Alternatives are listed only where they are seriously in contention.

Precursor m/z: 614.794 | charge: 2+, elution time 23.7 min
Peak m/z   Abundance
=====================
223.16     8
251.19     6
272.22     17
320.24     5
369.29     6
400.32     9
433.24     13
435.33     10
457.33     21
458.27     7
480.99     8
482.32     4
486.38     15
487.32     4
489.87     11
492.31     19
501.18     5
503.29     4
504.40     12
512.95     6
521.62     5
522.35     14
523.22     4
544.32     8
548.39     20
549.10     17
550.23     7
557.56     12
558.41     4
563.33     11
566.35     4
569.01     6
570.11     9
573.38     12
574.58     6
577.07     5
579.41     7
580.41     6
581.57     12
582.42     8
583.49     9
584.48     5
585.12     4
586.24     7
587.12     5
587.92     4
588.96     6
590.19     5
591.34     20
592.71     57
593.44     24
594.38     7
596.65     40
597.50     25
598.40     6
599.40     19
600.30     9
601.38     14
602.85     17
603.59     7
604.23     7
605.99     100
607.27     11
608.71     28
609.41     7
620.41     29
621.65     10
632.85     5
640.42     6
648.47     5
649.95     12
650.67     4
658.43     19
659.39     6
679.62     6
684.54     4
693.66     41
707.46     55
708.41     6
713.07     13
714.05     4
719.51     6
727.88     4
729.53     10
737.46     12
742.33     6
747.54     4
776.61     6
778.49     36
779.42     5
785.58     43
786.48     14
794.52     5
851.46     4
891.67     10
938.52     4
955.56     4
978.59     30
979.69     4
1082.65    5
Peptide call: SYSLASGAGGSGSK (99%)
Molecular formula: C50H81N15O21
Share of listed intensity explained: 37%
Bond coverage: 11 of 13
Residues whose order the peaks leave open: S1-Y2, G12-S13
What each peak is: y5 435.33, y6 492.31, y7 563.33, y8 620.41, y9 707.46, y10 778.49, y11 891.67, y12 978.59, y12^2+ 489.87, b2 251.19, b5 522.35, b6 609.41, b8 737.46, b9 794.52, b10 851.46, b11 938.52, b13 1082.65, b3-18 320.24, b4-18 433.24, b5-18 504.40, b6-18 591.34, b7-18 648.47, b8-18 719.51, a2 223.16, parent-18^2+ 605.99, b5 isotope 523.22, y9 isotope 708.41, y10 isotope 779.42, y12 isotope 979.69

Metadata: Sample source (organism): Mus musculus. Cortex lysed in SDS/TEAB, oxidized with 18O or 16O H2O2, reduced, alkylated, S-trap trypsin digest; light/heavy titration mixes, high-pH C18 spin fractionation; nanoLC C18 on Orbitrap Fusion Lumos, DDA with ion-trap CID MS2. Conditions of this sample: strain: C57BL/6; material: brain cortex. Digestion of the proteins employed trypsin. These are CID spectra acquired on Orbitrap Fusion Lumos. MS2 resolution: low (0.5 m/z tolerance).